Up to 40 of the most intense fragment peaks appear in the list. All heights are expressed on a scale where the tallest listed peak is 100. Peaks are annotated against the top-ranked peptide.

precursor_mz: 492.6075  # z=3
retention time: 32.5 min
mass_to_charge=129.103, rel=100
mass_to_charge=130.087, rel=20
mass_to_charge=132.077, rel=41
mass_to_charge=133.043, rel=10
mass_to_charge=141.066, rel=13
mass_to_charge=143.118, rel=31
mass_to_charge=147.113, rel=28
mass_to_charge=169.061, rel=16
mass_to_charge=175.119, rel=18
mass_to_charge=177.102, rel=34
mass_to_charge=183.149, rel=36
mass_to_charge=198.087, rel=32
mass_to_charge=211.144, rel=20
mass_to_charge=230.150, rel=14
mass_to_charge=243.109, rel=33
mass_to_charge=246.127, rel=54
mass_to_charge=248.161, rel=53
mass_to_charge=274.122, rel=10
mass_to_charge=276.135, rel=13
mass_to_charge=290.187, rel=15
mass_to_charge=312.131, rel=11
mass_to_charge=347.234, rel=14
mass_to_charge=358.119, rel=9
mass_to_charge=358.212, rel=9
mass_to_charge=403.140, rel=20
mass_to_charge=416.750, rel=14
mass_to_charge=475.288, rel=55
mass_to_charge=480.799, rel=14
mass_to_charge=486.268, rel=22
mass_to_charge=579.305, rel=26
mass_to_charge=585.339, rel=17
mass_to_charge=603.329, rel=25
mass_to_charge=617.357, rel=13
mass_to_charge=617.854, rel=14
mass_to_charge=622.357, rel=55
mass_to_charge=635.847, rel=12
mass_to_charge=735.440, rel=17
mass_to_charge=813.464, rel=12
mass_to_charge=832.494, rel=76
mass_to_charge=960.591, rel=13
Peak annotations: 147.113 is y1 +K | 248.161 is y2 +T | 475.288 is y5 +GAV | 622.357 is y6 +F | 735.440 is y7 +L | 832.494 is y8 +P | 416.750 is y8²⁺ | 960.591 is y9 +K | 480.799 is y9²⁺ | 617.357 is y11²⁺ +C(+57.02)I | 243.109 is b2 +(+57.02)-GQ | 403.140 is b3 +C(+57.02) | 129.103 is y1-H2O | 130.087 is y1-NH3 | 230.150 is y2-H2O | 183.149 is internal PL-CO | 211.144 is internal PL | 246.127 is internal C(+57.02)I-CO | 274.122 is internal C(+57.02)I | 276.135 is internal FGA | 358.212 is internal PLF | 585.339 is internal PLFGAV | 133.043 is C(cam) immonium | 617.854 is y11²⁺ isotope
Assignment: (+57.02)-GQC(+57.02)IKPLFGAVTK
Match probability: 75%
Runners-up: something unlisted 25%
Observed mass: 1474.801 Da

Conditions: The sample analysed here came from Homo sapiens. Sample conditions: material: lens fiber cells; extract: urea-insoluble fraction. The digest was prepared with trypsin. MS2 spectra: HCD, acquired on Q Exactive.